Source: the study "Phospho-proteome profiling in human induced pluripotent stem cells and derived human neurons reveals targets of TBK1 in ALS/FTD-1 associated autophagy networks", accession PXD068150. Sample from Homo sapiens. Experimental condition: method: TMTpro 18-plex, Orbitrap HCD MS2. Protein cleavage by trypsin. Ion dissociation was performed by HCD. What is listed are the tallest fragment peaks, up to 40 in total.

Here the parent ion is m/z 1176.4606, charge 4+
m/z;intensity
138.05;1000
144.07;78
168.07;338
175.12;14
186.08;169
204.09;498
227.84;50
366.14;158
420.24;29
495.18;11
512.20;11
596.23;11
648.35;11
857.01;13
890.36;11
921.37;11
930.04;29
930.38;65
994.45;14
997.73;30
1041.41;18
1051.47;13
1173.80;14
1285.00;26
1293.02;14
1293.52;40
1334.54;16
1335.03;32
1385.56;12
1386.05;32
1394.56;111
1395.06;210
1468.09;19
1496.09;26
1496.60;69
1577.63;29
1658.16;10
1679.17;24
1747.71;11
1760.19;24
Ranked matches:
1. (tmtpro)-DVEC(cam)GEGHFC(cam)HDNQTC(cam)C(cam)R carrying about 2118 Da of N-glycan of unsettled composition - 90%
Observed mass: 4701.813 Da
Marked peaks: HexNAc fragment oxonium = 138.05, HexNAc oxonium = 204.09, HexNAc-2H2O oxonium = 168.07, Y1^2+ 13C = 1395.06, HexNAc-H2O oxonium = 186.08, HexHexNAc oxonium = 366.14, Y1^2+ = 1394.56, HexNAc fragment oxonium = 144.07, Y2^2+ 13C = 1496.60, Y1^3+ 13C = 930.38, Y0^2+ 13C = 1293.52, Y2^3+ = 997.73, b1 = 420.24, Y1^3+ = 930.04, Y2^2+ = 1496.09, Y0^2+ = 1293.02, y1 = 175.12, b6 = 994.45, b7 = 1051.47, y4 = 596.23, y3 = 495.18, b12 = 1747.71, HexHexNAcFuc oxonium = 512.20, b3 = 648.35, Y4^2+ = 1658.16